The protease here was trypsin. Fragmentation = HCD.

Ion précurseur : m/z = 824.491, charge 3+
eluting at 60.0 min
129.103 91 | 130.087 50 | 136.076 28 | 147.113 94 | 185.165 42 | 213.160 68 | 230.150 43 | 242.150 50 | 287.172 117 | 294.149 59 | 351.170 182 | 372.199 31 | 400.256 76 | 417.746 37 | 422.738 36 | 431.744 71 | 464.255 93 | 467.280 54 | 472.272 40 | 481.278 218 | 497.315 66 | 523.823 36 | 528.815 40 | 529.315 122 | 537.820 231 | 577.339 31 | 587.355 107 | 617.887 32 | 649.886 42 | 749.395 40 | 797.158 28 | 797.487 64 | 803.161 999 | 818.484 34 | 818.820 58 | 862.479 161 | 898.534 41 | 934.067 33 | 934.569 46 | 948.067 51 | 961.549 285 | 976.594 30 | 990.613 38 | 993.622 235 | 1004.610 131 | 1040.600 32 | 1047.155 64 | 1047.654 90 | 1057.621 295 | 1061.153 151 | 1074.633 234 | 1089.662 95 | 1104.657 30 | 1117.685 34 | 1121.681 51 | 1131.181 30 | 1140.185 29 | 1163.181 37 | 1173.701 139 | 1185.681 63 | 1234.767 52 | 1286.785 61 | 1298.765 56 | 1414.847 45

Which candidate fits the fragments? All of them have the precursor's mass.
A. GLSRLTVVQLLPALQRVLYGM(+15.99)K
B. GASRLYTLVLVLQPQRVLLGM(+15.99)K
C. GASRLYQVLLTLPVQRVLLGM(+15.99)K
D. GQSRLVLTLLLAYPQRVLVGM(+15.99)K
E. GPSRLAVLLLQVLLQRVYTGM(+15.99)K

B, that is, GASRLYTLVLVLQPQRVLLGM(+15.99)K. Totals of matched b and y ions: 6 for A, 28 for B, 12 for C, 7 for D and 6 for E.

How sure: 0.99
Peak identities: y1-H2O (129.103) | y1-NH3 (130.087) | Imm-Y (136.076) | y1 (147.113) | LV-CO internal (185.165) | LV internal (213.160) | y2-CH4SO (230.150) | LQ internal (242.150) | y3-CH4SO (287.172) | y2 (294.149) | y3 (351.170) | b4 (372.199) | y4-CH4SO (400.256) | b8-H2O++ (422.738) | b8++ (431.744) | y4 (464.255) | b9-H2O++ (472.272) | b9++ (481.278) | y9-CH4SO++ (497.315) | b10-H2O++ (528.815) | y9++ (529.315) | b10++ (537.820) | y5 (577.339) | b11++ (587.355) | y11-CH4SO++ (617.887) | y11++ (649.886) | b7 (749.395) | prec-CH4SO+++ (803.161) | prec-H2O+++ (818.484) | prec-NH3+++ (818.820) | b8 (862.479) | b16++ (898.534) | b17++ (948.067) | b9 (961.549) | y9-CH4SO (993.622) | b18++ (1004.610) | y9-NH3 (1040.600) | y9 (1057.621) | b19++ (1061.153) | b10 (1074.633) | b20++ (1089.662) | y10-CH4SO (1121.681) | b21++ (1163.181) | b11 (1173.701) | y10 (1185.681) | y11-CH4SO (1234.767) | b12 (1286.785) | y11 (1298.765) | b13 (1414.847)